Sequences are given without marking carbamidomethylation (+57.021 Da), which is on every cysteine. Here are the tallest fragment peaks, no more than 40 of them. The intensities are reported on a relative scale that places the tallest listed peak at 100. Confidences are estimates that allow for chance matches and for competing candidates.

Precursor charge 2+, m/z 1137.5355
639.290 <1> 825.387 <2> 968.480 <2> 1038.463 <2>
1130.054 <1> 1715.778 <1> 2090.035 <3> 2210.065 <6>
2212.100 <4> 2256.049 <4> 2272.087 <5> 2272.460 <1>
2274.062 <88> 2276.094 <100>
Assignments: 639.29 = y5, 825.39 = y7, 1038.46 = y18^2, 2274.06 = precursor
Assignment: VVFVDM(+15.99)GHSAYQVSVCAFNK
Match confidence: 0.60
Alternative assignments: -
Neutral mass: 2273.056 Da

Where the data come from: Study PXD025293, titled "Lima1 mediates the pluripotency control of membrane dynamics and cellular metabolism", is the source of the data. This one is from Mus musculus. Conditions of this sample: treatment: proximity-dependent biotinylation of Lima1 interactors; extract: anti-biotin antibody enrichment of biotinylated peptides. Protease for the digest: trypsin. MS used: timsTOF Pro. Peaks come from MaxQuant's processed lists, in which most multiply charged fragments are given as 1+.